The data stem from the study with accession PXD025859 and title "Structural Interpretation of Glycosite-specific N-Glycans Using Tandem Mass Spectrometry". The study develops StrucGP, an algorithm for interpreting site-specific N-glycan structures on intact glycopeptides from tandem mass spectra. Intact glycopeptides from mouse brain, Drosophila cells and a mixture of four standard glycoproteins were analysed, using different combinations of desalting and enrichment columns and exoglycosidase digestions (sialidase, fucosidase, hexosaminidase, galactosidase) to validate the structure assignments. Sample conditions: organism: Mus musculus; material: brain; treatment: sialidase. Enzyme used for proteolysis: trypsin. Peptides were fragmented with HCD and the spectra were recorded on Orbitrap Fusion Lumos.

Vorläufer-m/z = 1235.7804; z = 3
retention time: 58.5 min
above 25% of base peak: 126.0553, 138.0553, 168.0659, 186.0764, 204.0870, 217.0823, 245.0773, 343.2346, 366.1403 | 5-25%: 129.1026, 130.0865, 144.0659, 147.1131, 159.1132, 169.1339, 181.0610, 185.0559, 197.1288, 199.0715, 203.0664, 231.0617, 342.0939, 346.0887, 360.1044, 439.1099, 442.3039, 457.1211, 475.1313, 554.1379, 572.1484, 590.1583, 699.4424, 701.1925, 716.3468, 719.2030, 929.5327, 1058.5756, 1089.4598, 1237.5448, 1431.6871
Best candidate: DEDDDEDDEDDEDDDDDDFDEEETEEKVPVK
Estimated probability: 0.90
Modified residues: none | Molecular formula: C145H205N33O81 | Error: +6.9 ppm | Protein match: Nucleophosmin (Npm1, Q61937) | Location: 162-192 | Taxon: Mus musculus | Neutral mass: 3704.319 Da | Termini: one end was not made by the enzyme | Order not fixed by the main ion series: D1-E2, D7-F19, D20-E22, T24-E25, E26-K27, P29-V30
Peak identities: y1-H2O = 129.1026; y1-NH3 = 130.0865; y1 = 147.1131; a2 = 217.0823; b2 = 245.0773; b3-H2O = 342.0939; y3 = 343.2346; internal DDD = 346.0887; b3 = 360.1044; y4 = 442.3039; b4-H2O = 457.1211; b4 = 475.1313; b5-H2O = 572.1484; b5 = 590.1583; y6 = 699.4424; b6-H2O = 701.1925; y12++ = 716.3468; b6 = 719.2030; y8 = 929.5327; y9 = 1058.5756; y12 = 1431.6871